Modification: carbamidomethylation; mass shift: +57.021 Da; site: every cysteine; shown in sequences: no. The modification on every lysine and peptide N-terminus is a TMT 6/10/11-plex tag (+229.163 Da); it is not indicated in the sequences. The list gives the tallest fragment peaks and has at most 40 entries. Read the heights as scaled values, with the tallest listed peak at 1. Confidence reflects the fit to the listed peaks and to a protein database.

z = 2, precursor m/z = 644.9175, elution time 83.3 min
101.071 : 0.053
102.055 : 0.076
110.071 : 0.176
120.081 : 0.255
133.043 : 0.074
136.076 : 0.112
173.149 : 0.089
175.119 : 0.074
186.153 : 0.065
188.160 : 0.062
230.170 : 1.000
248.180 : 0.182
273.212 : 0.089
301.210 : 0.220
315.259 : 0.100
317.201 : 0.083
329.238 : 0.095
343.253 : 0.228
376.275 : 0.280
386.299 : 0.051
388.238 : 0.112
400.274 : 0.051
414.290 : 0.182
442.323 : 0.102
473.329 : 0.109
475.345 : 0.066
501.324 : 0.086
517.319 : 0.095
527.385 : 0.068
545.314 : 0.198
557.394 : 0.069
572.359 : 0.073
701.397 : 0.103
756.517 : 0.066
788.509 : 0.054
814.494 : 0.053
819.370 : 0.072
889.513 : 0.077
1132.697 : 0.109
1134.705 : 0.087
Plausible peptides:
1. SALAELVK [firm]
Molecular formula: C53[13C]8H107N11[15N]2O16 | Calculated monoisotopic mass: 1287.8168 Da | Mass error: +2.8 ppm | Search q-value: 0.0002 | Taxon: Equus caballus | Observed mass: 1287.820 Da | Peptide ends: one end was not made by the enzyme | Residues whose order the peaks leave open: none
Fragment assignments: {"imm(E)": 102.055, "tag ion": 230.170, "b1": 317.201, "y1": 376.275, "b2": 388.238, "a3": 473.329, "y2": 475.345, "b3": 501.324, "b4": 572.359, "b5": 701.397, "y5": 788.509, "b6": 814.494}

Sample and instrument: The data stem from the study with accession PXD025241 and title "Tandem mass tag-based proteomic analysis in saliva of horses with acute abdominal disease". Material from Equus caballus was analysed. The peptides result from digestion with trypsin. Instrument | Q Exactive Plus.